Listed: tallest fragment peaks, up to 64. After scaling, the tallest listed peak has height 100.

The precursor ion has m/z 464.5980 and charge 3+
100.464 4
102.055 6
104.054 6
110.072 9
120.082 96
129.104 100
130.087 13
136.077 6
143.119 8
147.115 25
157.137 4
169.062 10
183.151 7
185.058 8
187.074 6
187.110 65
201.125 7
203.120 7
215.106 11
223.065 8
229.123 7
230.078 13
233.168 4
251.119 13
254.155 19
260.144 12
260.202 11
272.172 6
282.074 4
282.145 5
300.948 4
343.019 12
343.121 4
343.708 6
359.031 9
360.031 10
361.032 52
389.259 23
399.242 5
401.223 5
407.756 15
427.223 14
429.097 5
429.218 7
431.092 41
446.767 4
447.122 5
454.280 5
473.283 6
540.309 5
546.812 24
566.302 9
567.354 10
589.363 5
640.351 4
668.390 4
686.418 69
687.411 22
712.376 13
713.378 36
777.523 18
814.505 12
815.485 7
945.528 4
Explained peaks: y1 +K at 147.12, y2 +L at 260.20, y5 +SEL at 589.36, y6 +P at 686.42, y6++ at 343.71, y7 +K at 814.51, y7++ at 407.76, y8 +M at 945.53, y8++ at 473.28, y9++ +F at 546.81, b2 +EG at 187.07, y1-H2O at 129.10, y1-NH3 at 130.09, y6-H2O at 668.39, y7-NH3++ at 399.24, b2-H2O at 169.06, b3-H2O at 282.15, b4-H2O at 429.22, a1 at 102.06, PSEL internal at 427.22, PSELL internal at 540.31, imm(M) at 104.05, imm(F) at 120.08
Candidate: EGIFMKPSELLK
Probability correct: 99%
Could also be: n/a
Molecular formula: C64H106N14O18S; Theoretical neutral mass: 1390.7530 Da; Precursor mass error: +13.7 ppm; Observed mass: 1390.772 Da; Cleavage: one end was not made by the enzyme; Residues the ladder does not order: E1-G2, S8-L10

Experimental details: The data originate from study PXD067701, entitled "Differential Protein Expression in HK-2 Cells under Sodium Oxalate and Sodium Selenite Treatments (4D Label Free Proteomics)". Source organism: Homo sapiens. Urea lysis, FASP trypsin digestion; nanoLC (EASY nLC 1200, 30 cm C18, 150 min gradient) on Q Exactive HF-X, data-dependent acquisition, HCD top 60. Experimental condition: strain: HK-2; material: cells; treatment: sodium oxalate. Peptides were produced with trypsin as the protease. Fragmented using HCD.